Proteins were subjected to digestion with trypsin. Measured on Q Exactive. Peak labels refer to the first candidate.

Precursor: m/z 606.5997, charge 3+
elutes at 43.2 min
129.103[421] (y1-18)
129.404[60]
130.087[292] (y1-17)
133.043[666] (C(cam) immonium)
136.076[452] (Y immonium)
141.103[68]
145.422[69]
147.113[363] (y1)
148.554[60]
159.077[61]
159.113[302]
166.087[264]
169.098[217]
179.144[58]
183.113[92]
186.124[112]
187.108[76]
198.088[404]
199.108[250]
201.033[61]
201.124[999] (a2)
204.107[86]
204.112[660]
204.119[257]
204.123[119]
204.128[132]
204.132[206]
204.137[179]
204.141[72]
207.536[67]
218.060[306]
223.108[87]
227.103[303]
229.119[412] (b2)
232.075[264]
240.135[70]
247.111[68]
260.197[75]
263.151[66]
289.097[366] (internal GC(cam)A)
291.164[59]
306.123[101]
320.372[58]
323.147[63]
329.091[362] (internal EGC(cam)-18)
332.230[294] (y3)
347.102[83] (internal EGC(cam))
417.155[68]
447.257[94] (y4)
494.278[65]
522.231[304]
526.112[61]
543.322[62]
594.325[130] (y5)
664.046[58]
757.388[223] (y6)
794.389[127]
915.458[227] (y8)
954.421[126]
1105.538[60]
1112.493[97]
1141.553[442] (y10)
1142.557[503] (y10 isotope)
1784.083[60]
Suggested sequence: VEGC(cam)AC(cam)PEGTYFDGKK - 0.98
Modifications: carbamidomethylation on C4 and carbamidomethylation on C6
Elemental formula: C77H116N20O27S2
Monoisotopic mass: 1816.7760 Da
Backbone bonds with an ion: 8 of 15
Precursor neutral mass: 1816.777 Da
Order taken from the database: V1-E2, G3-C6, P7-E8, G9-T10, G14-K15